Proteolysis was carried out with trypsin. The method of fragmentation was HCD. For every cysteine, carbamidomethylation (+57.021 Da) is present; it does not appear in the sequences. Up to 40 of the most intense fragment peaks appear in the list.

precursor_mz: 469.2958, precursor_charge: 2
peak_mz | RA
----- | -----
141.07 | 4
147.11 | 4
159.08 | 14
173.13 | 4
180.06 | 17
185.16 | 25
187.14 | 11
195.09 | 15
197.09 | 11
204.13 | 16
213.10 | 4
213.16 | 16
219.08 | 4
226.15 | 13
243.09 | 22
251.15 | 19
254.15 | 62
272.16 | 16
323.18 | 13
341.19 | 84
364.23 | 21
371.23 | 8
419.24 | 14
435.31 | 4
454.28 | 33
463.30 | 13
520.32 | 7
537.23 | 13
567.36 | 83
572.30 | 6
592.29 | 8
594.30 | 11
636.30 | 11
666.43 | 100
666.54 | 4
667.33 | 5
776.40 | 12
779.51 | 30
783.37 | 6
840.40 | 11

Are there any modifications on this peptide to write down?
Negative.

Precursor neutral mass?
Using (m/z − 1.00728) × 2, the mass is 936.577 Da.

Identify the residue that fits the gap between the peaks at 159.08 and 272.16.
Gap 113.08: leucine or isoleucine (L/I), residue mass 113.08.

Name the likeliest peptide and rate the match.
GTIVLLHGK (prob. 99%)

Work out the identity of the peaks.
[(141.07, "b2-H2O"), (147.11, "y1"), (159.08, "b2"), (185.16, "int. IV-CO"), (195.09, "int. HG"), (204.13, "y2"), (213.16, "int. IV"), (251.15, "int. LH"), (254.15, "b3-H2O"), (272.16, "b3"), (323.18, "y3-H2O"), (341.19, "y3"), (364.23, "int. LLH"), (371.23, "b4"), (454.28, "y4"), (463.30, "int. VLLH"), (567.36, "y5"), (666.43, "y6"), (779.51, "y7")]